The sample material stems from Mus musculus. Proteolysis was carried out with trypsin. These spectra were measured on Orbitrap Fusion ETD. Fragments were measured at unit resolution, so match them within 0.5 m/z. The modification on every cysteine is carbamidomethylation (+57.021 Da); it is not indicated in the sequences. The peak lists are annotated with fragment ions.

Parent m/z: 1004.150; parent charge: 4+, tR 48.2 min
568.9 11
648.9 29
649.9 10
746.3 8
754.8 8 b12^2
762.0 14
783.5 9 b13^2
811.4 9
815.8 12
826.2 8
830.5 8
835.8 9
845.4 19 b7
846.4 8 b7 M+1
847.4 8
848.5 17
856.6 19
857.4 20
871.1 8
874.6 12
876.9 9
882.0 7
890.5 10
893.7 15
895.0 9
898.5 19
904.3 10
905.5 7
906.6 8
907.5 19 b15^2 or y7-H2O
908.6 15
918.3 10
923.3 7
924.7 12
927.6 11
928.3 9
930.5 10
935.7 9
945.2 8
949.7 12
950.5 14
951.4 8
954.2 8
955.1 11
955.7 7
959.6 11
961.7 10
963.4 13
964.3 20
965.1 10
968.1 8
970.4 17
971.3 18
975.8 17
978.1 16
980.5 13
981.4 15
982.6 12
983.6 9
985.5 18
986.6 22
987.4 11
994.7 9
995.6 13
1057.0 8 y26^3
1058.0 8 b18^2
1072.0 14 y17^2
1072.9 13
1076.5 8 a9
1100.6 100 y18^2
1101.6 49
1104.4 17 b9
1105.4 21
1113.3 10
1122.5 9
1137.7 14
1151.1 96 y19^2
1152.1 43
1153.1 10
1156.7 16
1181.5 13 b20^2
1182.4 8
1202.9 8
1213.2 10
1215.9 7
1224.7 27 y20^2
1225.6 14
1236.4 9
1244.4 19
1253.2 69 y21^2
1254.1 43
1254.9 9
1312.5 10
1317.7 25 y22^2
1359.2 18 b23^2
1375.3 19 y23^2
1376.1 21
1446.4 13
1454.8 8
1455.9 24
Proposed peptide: GRCVENECVCDEGFTGEDCSELICPNDCFDRGR as its M+1 isotope (prob. 90%)
Monoisotopic mass: 4011.5645 Da; Matched intensity: 31%; Protein: Tenascin (Tnc, Q80YX1); Protein positions: 292-324; Species: Mus musculus; Residues whose order the peaks leave open: G1-E7, C8-V9, E17-D18, C19-S20, E21-I23, C24-R33